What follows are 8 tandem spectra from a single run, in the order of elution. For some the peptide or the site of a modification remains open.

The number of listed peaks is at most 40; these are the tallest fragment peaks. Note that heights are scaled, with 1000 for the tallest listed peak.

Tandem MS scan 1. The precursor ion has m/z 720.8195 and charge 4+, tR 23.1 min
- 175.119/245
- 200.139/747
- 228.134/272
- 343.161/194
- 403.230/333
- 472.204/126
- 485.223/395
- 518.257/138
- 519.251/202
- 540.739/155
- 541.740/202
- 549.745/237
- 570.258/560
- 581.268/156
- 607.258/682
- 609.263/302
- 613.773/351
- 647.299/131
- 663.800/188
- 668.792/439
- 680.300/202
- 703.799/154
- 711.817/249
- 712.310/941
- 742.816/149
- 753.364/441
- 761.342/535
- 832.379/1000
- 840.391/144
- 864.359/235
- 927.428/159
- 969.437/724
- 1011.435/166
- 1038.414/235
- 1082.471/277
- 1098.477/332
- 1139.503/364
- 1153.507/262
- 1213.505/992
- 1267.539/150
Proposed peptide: NIDEHANEDVERMLLGNKC(+57.02)DM(+15.99)DDK with an M+3 precursor, 20%; or NIDEHANEDVERM(+15.99)LLGNKC(+57.02)DMDDK with an M+3 precursor, 15%
These differ only in where the modification sits.
Fragment annotation, assuming the first: 200.139 (a2), 228.134 (b2), 343.161 (b3), 472.204 (b4), 581.268 (a5), 609.263 (b5), 680.300 (b6), 711.817 (b12++), 1038.414 (b9)

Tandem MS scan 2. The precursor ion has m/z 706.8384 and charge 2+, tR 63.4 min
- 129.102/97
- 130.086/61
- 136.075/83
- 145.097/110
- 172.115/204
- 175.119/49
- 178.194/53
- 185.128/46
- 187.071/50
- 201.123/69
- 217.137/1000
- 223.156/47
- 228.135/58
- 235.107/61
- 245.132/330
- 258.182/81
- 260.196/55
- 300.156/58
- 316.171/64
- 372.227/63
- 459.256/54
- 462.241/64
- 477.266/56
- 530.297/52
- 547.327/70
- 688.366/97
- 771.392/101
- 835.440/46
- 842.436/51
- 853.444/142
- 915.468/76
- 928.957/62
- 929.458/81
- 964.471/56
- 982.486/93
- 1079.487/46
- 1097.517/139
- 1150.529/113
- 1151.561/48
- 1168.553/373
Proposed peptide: MLNSNDVSEYLK, 55%
Fragment annotation: 129.102 (y1-H2O), 130.086 (y1-NH3), 136.075 (Imm-Y), 217.137 (a2), 228.135 (internal LN), 245.132 (b2), 260.196 (y2), 853.444 (y7), 1150.529 (y10-H2O), 1168.553 (y10)

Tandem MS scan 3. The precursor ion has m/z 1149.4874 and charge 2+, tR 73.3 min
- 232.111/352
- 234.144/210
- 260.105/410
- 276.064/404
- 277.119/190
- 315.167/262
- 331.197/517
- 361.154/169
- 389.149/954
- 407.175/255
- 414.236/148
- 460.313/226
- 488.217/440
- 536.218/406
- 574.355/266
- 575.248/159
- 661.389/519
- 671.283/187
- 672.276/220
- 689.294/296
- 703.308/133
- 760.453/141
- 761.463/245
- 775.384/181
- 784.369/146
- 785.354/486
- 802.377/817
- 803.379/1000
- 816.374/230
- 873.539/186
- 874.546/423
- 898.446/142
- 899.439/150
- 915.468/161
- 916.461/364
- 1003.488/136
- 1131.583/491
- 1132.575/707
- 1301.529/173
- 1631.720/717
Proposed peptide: C(+57.02)VFEMPN(+0.98)ENDKLNDMEPSK, 35%; or C(+57.02)VFEMPNENDKLN(+0.98)DMEPSK, 25%; or C(+57.02)VFEMPNEN(+0.98)DKLNDMEPSK, 20%
These differ only in where the modification sits.
Fragment annotation, assuming the first: 232.111 (a2), 234.144 (y2), 260.105 (b2), 331.197 (y3), 407.175 (b3), 536.218 (b4), 816.374 (y14++), 1631.720 (y14)

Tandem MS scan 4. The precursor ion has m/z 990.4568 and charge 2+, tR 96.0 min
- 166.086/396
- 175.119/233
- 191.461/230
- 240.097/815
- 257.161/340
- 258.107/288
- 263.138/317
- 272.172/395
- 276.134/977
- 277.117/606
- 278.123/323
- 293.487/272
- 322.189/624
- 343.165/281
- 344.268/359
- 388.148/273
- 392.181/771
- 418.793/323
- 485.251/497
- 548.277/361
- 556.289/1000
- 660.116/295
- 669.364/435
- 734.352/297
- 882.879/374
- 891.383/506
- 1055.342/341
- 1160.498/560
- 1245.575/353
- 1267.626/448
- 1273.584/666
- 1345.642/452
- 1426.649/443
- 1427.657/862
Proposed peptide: AIHYALNC(+57.02)C(+57.02)GLAGGVEQF, 90%
Precursor error: -2.0 ppm
Fragment annotation: 166.086 (y1), 276.134 (y2-H2O), 277.117 (y2-NH3), 322.189 (b3), 485.251 (b4), 556.289 (b5), 1160.498 (b10), 1273.584 (b11)

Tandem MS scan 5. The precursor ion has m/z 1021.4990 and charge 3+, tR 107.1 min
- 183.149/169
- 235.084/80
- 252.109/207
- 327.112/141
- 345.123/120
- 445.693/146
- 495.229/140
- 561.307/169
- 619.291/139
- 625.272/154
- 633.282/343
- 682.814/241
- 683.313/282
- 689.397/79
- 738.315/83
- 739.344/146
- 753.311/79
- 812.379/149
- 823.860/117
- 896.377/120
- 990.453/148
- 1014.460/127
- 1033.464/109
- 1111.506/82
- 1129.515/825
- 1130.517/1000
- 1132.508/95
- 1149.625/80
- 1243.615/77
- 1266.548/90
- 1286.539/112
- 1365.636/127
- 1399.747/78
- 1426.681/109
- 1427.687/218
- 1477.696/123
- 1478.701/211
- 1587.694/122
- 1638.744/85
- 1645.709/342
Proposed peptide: MSLFYAEATPMLKTLSNATMHFVSENK with an M+1 precursor, 60%
Fragment annotation: 682.814 (y12++), 683.313 (y12++ M+1), 739.344 (y13++), 1014.460 (b9), 1111.506 (b10), 1243.615 (b22++), 1365.636 (y24++), 1477.696 (y13), 1478.701 (y13 M+1)

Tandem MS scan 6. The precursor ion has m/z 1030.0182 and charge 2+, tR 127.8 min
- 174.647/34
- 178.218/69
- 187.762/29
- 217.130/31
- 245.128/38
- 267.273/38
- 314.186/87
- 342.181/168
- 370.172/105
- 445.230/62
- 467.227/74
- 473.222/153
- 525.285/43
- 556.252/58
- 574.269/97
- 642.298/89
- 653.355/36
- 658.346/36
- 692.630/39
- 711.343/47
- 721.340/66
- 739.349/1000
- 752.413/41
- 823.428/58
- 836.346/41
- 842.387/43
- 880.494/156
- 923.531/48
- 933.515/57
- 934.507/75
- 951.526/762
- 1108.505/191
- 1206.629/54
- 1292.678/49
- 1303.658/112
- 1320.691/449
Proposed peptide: KPADLQNLAPGTNPPFMTF, 90%
Precursor error: -1.3 ppm
Fragment annotation: 245.128 (internal PF), 342.181 (internal PPF), 370.172 (internal PGTN), 467.227 (internal PGTNP), 473.222 (internal PPFM), 574.269 (internal PPFMT), 642.298 (y5), 653.355 (b6), 721.340 (y6-H2O), 739.349 (y6), 880.494 (b8), 923.531 (a9), 933.515 (b9-H2O), 934.507 (b9-NH3), 951.526 (b9), 1108.505 (y10), 1206.629 (b12), 1303.658 (b13-NH3), 1320.691 (b13)

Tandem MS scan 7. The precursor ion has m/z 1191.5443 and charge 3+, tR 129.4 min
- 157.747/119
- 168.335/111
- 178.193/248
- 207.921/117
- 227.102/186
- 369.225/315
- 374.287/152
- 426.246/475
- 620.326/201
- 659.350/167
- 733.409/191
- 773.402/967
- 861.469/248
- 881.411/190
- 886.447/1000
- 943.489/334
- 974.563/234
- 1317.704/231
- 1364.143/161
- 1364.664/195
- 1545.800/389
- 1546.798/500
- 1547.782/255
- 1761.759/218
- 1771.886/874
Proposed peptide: VDSDDQWGEYSC(+57.02)VFLPEPMGTANIQLH(+57.02)GPPR, 40%
Fragment annotation: 227.102 (internal PE), 369.225 (y3), 426.246 (y4), 620.326 (y5), 659.350 (y12++), 733.409 (y6), 773.402 (y14++), 861.469 (y7), 886.447 (y16++), 974.563 (y8), 1317.704 (y12), 1364.143 (y24++), 1545.800 (y14), 1546.798 (y14 M+1), 1771.886 (y16)

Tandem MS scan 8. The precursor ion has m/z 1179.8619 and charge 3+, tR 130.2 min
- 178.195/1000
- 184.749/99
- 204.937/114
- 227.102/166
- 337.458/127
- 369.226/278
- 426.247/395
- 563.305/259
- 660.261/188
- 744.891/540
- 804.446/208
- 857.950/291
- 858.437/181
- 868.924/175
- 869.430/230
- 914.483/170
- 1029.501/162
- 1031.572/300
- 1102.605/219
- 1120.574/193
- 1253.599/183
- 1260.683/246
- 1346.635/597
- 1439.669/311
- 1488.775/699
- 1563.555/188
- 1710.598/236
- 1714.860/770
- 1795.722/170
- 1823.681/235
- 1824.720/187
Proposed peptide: VDSDDQWGEYSC(+57.02)VFLPEPMGTANIQLHGPPR with a sodium ion in place of a proton (+21.982 Da); the site is not settled, 40%
Fragment annotation: 227.102 (internal PE), 369.226 (y3), 426.247 (y4), 563.305 (y5), 744.891 (y14++), 804.446 (y7), 857.950 (y16++), 914.483 (y17++), 1031.572 (y9), 1102.605 (y10), 1260.683 (y12), 1346.635 (y24++), 1439.669 (y25++), 1488.775 (y14), 1563.555 (b13), 1714.860 (y16)

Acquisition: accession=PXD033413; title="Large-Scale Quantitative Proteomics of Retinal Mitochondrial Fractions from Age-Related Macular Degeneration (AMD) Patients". Species sampled: Homo sapiens. RPE pellets freeze/thawed, differential centrifugation to organelle-enriched fraction; surfactant cocktail extraction, precipitation, on-pellet tryptic digestion; nano-LC (65 cm C18, 180 min) Orbitrap Fusion Lumos DDA, HCD, 240k MS1 (IonStar label-free). The sample: material: retinal pigment epithelium, organelle-enriched fraction; clinical group: early AMD (Minnesota Grading System stage 2). Proteins were cut into peptides with trypsin. These spectra were measured on Orbitrap Fusion Lumos.